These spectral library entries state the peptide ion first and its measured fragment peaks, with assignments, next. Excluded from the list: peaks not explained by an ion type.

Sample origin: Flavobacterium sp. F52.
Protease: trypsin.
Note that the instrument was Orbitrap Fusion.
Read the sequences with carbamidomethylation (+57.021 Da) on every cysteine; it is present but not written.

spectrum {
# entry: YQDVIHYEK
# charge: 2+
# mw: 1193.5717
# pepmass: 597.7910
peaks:
  275.103 ... 63 <b2-NH3>
  292.130 ... 98 <b2>
  407.155 ... 200 <b3>
  430.172 ... 50 <int HYE>
  439.219 ... 267 <y3>
  465.244 ... 147 <int DVIH>
  478.227 ... 53 <a4>
  506.219 ... 95 <b4>
  507.255 ... 234 <y8-H2O++>
  507.747 ... 245 <y8-NH3++>
  516.261 ... 128 <y8++>
  558.266 ... 58 <y4-H2O>
  576.275 ... 528 <y4>
  589.285 ... 94 <precursor-NH3++>
  689.355 ... 254 <y5>
  756.360 ... 55 <b6>
  788.425 ... 221 <y6>
  903.451 ... 999 <y7>
  1014.488 ... 154 <y8-NH3>
  1031.509 ... 126 <y8>
}
Conf.: 0.99

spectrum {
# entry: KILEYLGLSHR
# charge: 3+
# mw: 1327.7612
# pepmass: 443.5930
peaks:
  243.132 ... 36 <int LE>
  295.151 ... 16 <y2-NH3>
  312.177 ... 60 <y2>
  337.257 ... 22 <b3-H2O>
  355.272 ... 42 <b3>
  382.185 ... 31 <y3-NH3>
  395.206 ... 17 <int GLSH>
  399.209 ... 271 <y3>
  400.892 ... 16 <y10+++>
  406.195 ... 43 <int LEY>
  437.915 ... 26 <precursor-NH3+++>
  466.302 ... 44 <b4-H2O>
  467.285 ... 18 <b4-NH3>
  478.752 ... 17 <y8-H2O++>
  479.247 ... 27 <y8-NH3++>
  484.311 ... 90 <b4>
  512.290 ... 91 <y4>
  519.281 ... 36 <int ILEY>
  544.297 ... 45 <y9++>
  551.304 ... 30 <y5-H2O>
  552.289 ... 19 <y5-NH3>
  569.313 ... 999 <y5>
  619.380 ... 71 <a5>
  629.357 ... 24 <b5-H2O>
  630.346 ... 54 <b5-NH3>
  647.375 ... 363 <b5>
  682.396 ... 156 <y6>
  732.459 ... 29 <a6>
  760.459 ... 31 <b6>
  789.484 ... 28 <a7>
  817.476 ... 71 <b7>
  845.458 ... 87 <y7>
  974.498 ... 45 <y8>
}
Conf.: 0.99

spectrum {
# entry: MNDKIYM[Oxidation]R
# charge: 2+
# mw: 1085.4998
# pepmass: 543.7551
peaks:
  246.092 ... 95 <b2>
  322.155 ... 90 <y2>
  361.119 ... 157 <b3>
  363.699 ... 165 <y5++>
  421.218 ... 711 <y6++>
  446.234 ... 300 <y7-CH4SO++>
  469.721 ... 242 <y7-NH3++>
  478.235 ... 620 <y7++>
  485.215 ... 487 <y3>
  489.210 ... 79 <b4>
  511.756 ... 999 <precursor-CH4SO++>
  534.299 ... 781 <y4-CH4SO>
  598.300 ... 769 <y4>
  602.294 ... 313 <b5>
  662.393 ... 323 <y5-CH4SO>
  726.394 ... 342 <y5>
  777.419 ... 732 <y6-CH4SO>
  841.418 ... 541 <y6>
  891.468 ... 237 <y7-CH4SO>
  955.461 ... 294 <y7>
}
Conf.: 0.99

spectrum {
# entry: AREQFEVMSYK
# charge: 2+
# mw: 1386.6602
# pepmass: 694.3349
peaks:
  310.176 ... 286 <y2>
  381.179 ... 120 <b6++>
  397.207 ... 385 <y3>
  430.714 ... 193 <b7++>
  496.234 ... 126 <b8++>
  528.244 ... 540 <y4>
  530.746 ... 95 <b9-H2O++>
  531.240 ... 179 <b9-NH3++>
  539.750 ... 139 <b9++>
  604.317 ... 82 <a5>
  627.311 ... 141 <y5>
  632.312 ... 236 <b5>
  685.331 ... 540 <precursor-H2O++>
  685.827 ... 552 <precursor-NH3++>
  733.360 ... 151 <a6>
  744.325 ... 91 <b6-NH3>
  761.357 ... 961 <b6>
  832.424 ... 206 <a7>
  860.423 ... 999 <b7>
  886.408 ... 268 <y7-NH3>
  963.466 ... 160 <a8>
  991.459 ... 721 <b8>
  1050.499 ... 158 <a9>
  1060.487 ... 183 <b9-H2O>
  1078.495 ... 627 <b9>
  1213.557 ... 97 <a10>
  1241.569 ... 278 <b10>
}
Conf.: 0.99

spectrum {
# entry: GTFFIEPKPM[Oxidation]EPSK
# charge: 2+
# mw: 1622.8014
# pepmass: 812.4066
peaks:
  288.135 ... 220 <b3-H2O>
  295.143 ... 64 <int FF>
  306.143 ... 166 <b3>
  331.196 ... 136 <y3>
  425.216 ... 292 <a4>
  442.230 ... 80 <y4-H2O>
  453.212 ... 352 <b4>
  465.237 ... 61 <y8++>
  538.299 ... 191 <a5>
  548.283 ... 101 <b5-H2O>
  566.291 ... 374 <b5>
  640.327 ... 165 <y6-CH4SO>
  659.836 ... 259 <y11++>
  667.340 ... 131 <a6>
  677.328 ... 267 <b6-H2O>
  695.335 ... 343 <b6>
  704.329 ... 357 <y6>
  733.367 ... 334 <y12++>
  780.404 ... 779 <precursor-CH4SO++>
  803.897 ... 156 <precursor-NH3++>
  865.474 ... 72 <y8-CH4SO>
  929.470 ... 999 <y8>
  994.513 ... 146 <y9-CH4SO>
  1058.513 ... 484 <y9>
  1171.588 ... 81 <y10>
}
Conf.: 0.99